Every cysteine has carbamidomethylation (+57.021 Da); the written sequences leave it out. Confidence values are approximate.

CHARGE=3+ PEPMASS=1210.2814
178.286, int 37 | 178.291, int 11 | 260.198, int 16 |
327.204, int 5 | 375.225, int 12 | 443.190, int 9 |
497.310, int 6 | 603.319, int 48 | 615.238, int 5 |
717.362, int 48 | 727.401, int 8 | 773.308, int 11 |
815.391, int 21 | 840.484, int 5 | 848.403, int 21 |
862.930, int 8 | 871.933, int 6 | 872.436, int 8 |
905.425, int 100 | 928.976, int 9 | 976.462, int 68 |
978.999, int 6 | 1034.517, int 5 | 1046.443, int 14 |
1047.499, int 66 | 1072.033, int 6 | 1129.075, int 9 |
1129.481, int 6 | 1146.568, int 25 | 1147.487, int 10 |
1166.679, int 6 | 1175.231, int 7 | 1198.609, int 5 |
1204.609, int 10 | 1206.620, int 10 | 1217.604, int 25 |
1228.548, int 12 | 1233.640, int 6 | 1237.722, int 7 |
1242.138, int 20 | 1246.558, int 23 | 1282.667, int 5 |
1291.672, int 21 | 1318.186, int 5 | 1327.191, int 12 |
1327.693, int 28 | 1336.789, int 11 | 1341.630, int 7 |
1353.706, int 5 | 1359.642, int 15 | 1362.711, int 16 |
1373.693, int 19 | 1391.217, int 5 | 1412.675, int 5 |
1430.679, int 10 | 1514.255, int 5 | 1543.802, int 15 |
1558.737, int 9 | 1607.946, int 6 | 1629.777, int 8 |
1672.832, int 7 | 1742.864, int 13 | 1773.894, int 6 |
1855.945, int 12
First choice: ANDAAGDGTTTATVLAQAIITEGLK[Formyl]AVAAGMNPMDLK
Assignment confidence: 90%
Could also be: none in contention
Modifications: formylation on K25
Precursor error: +2.7 ppm
Bond coverage: 25 of 36
Source protein: Chaperonin GroEL (groEL, P0A6F7)
Location: 81-117
Measured neutral mass: 3627.822 Da
Stretches of unproven order: A1-A5, G6-D7, G8-T9, T10-A12, G23-L24, P33-M34, L36-K37
Peaks accounted for: 260.198 is y(2), 375.225 is y(3), 603.319 is y(5), 717.362 is y(6), 848.403 is y(7), 905.425 is y(8), 976.462 is y(9), 1047.499 is y(10), 1146.568 is y(11), 1217.604 is y(12), 1373.693 is y(13), 1543.802 is y(15), 1672.832 is y(16), 1773.894 is y(17), 443.190 is b(5), 615.238 is b(7), 773.308 is b(9), 1046.443 is b(12), 1147.487 is b(13), 1246.558 is b(14), 1359.642 is b(15), 1430.679 is b(16), 1558.737 is b(17), 1629.777 is b(18), 1742.864 is b(19), 1855.945 is b(20), 1206.620 is b(25)(2+), 1242.138 is b(26)(2+), 1291.672 is b(27)(2+), 1327.191 is b(28)(2+), 1362.711 is b(29)(2+), 1391.217 is b(30)(2+), 1129.481 is b(13)-H2O, 1228.548 is b(14)-H2O, 1341.630 is b(15)-H2O, 1412.675 is b(16)-H2O, 1282.667 is b(27)-H2O(2+), 1318.186 is b(28)-H2O(2+), 1353.706 is b(29)-H2O(2+), 1204.609 is parent-NH3(3+), 327.204 is int GLK[Formyl], 1327.693 is b(28)(2+) iso1

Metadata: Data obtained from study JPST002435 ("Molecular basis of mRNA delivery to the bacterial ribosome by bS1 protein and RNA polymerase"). Sample from Escherichia coli. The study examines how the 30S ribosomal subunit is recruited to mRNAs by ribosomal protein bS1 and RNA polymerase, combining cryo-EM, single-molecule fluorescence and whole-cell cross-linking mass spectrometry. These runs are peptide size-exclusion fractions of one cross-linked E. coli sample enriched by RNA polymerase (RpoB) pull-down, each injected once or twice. Sample details: fraction: peptide SEC fraction 5. The proteins had been digested by trypsin. Fragmentation: HCD; instrument: Orbitrap Fusion Lumos.